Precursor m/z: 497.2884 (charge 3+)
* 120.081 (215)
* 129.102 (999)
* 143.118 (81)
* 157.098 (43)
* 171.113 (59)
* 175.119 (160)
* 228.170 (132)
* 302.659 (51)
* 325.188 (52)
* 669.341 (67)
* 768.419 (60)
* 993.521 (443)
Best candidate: VGIVKPQVAFFER
Certainty: highly likely
Bonds covered: 5 of 12 | Precursor neutral mass: 1488.843 Da
Marked peaks:
- imm F, 120.081
- a2, 129.102
- internal-GI-CO, 143.118
- b2, 157.098
- internal-GI, 171.113
- y1, 175.119
- internal-VK, 228.170
- internal-PQV, 325.188
- y5, 669.341
- y6, 768.419
- y8, 993.521

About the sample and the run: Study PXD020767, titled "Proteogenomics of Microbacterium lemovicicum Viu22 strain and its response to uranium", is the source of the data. Organism of origin: Microbacterium sp. LEw-1055. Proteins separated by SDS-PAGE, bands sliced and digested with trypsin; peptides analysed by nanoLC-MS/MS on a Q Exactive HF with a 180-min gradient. Proteins were subjected to digestion with trypsin. The instrument was Q Exactive HF.